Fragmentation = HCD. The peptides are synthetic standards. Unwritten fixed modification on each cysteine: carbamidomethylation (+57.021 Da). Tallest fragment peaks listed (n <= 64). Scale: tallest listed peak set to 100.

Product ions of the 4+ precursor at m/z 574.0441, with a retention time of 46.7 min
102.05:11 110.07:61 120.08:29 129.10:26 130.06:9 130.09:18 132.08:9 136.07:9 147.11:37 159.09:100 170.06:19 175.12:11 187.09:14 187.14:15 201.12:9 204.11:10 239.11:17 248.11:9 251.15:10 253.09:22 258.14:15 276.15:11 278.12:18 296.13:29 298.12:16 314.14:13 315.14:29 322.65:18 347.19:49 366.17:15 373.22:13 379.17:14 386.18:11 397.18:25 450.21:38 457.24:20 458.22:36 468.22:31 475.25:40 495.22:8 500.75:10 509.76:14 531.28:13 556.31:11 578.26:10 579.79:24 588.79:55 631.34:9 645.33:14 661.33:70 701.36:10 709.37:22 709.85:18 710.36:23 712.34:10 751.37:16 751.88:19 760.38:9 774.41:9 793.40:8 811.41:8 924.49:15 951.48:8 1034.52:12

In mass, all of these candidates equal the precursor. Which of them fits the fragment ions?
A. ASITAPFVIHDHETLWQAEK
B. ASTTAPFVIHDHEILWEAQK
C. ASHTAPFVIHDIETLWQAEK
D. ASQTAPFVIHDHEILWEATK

Option C: ASHTAPFVIHDIETLWQAEK. b and y ion matches: 9 for A, 5 for B, 17 for C and 1 for D.

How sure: 99%
Fragment ions: 102.05 -> imm. E, 110.07 -> imm. H, 120.08 -> imm. F, 129.10 -> y1-H2O, 130.09 -> y1-NH3, 147.11 -> y1, 159.09 -> imm. W, 239.11 -> int HT, 251.15 -> int IH, 253.09 -> int HD, 258.14 -> y2-H2O, 276.15 -> y2, 278.12 -> b3-H2O, 296.13 -> b3, 315.14 -> int WQ, 322.65 -> y5-NH3^2, 347.19 -> y3, 366.17 -> int IHD, 379.17 -> b4-H2O, 386.18 -> int WQA, 397.18 -> b4, 450.21 -> b5-H2O, 457.24 -> y4-H2O, 458.22 -> y4-NH3, 468.22 -> b5, 475.25 -> y4, 495.22 -> int HDIE, 531.28 -> b10^2, 579.79 -> b11-H2O^2, 588.79 -> b11^2, 645.33 -> b12^2, 661.33 -> y5, 709.37 -> int PFVIHD, 709.85 -> b13^2, 710.36 -> b13^2 iso1, 712.34 -> b7, 751.37 -> b14-H2O^2, 751.88 -> b14-H2O^2 iso1, 760.38 -> b14^2, 774.41 -> y6, 793.40 -> b8-H2O, 811.41 -> b8, 924.49 -> b9